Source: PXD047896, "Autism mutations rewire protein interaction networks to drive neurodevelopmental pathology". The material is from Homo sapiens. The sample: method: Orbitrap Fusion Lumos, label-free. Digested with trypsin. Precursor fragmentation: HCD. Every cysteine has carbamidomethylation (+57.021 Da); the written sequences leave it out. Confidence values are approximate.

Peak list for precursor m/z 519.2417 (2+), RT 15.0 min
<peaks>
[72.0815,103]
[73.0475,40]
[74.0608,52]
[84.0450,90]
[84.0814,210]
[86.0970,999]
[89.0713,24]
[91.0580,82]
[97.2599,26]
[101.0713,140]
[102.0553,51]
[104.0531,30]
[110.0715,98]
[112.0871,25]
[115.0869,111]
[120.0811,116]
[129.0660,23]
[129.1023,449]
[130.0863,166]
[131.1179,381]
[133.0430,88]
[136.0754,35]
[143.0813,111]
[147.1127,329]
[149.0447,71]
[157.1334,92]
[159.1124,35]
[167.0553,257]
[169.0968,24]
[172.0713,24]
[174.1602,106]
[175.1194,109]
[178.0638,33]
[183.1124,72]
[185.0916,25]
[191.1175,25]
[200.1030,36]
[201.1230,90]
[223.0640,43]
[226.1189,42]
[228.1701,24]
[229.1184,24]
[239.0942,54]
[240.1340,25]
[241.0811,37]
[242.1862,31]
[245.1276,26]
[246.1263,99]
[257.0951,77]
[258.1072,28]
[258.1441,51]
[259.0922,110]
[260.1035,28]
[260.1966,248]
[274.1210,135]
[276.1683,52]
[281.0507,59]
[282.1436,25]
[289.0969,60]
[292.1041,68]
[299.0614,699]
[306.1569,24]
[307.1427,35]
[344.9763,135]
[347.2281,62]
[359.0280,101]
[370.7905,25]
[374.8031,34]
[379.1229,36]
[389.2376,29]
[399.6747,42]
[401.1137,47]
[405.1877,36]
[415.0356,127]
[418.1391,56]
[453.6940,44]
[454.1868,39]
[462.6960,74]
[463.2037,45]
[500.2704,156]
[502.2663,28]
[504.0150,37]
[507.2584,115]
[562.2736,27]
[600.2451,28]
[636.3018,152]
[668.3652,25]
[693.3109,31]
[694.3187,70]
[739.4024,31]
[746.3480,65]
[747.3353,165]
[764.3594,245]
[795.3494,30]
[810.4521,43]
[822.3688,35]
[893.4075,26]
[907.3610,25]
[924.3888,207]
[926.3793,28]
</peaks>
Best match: LCQECSIK
Assignment confidence: near certain
Other contenders: n/a
Modifications: only the fixed ones
Calculated mass: 1036.4682 Da
Precursor error: +0.7 ppm
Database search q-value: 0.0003
Neutral mass: 1036.469 Da
Order not fixed by the main ion series: none
Annotation: 84.0450 is immonium E-H2O, 84.0814 is immonium K-NH3, 86.0970 is immonium L/I, 101.0713 is immonium Q, 102.0553 is immonium E, 129.1023 is y1-H2O, 130.0863 is y1-NH3, 133.0430 is immonium C(cam), 147.1127 is y1, 242.1862 is y2-H2O, 245.1276 is y4-H2O++, 246.1263 is a2, 260.1966 is y2, 274.1210 is b2, 347.2281 is y3, 418.1391 is internal CQE, 453.6940 is y7-H2O++, 454.1868 is y7-NH3++, 462.6960 is y7++, 507.2584 is y4, 636.3018 is y5, 746.3480 is y6-H2O, 747.3353 is y6-NH3, 764.3594 is y6, 907.3610 is y7-NH3, 924.3888 is y7